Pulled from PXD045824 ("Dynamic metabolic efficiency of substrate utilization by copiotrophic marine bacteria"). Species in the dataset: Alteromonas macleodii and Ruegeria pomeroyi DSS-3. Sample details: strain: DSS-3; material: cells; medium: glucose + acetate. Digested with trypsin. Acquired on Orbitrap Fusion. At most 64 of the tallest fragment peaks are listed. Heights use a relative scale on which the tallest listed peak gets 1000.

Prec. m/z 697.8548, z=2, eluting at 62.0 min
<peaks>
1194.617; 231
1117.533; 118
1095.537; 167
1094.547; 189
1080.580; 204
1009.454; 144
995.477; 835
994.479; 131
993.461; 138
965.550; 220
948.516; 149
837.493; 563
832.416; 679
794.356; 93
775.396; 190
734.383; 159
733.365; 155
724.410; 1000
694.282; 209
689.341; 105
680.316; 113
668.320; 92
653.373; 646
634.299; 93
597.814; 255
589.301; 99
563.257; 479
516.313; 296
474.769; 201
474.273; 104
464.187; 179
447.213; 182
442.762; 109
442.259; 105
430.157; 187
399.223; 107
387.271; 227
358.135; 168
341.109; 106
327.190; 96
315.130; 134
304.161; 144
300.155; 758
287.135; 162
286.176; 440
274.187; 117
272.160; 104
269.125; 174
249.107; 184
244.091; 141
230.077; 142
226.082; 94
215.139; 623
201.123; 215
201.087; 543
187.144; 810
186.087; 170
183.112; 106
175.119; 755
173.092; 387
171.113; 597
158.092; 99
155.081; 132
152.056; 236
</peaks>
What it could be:
1. AENDQLAHELVR (very high)
Mods: none | Molecular formula: C58H95N19O21 | Error: +0.0 ppm | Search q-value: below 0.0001 | Protein match: Replication protein, putative (SPOA0303, Q5LKS6) | Measured neutral mass: 1393.695 Da
Assigned peaks: y6 (724.410), y1 (175.119), y5 (653.373), y7 (837.493), b2 (201.087), a2 (173.092), y4 (516.313), y10^2 (597.814), y10 (1194.617), y3 (387.271), y8 (965.550), y9 (1080.580), y8-17^2 (474.769), b4 (430.157), internal NDQ (358.135), a3 (287.135), b3 (315.130), y2 (274.187), precursor-17^2 (689.341), y8-18^2 (474.273), y10-17^2 (589.301), y1-17 (158.092)
Further peaks fit a co-eluting peptide: VAEVYGGTAIEER, 2+, precursor 697.35. Ions: b2 (171.113), b3 (300.155), y2 (304.161), b4 (399.223), y7 (775.396), y8 (832.416), y9 (995.477), y10 (1094.547)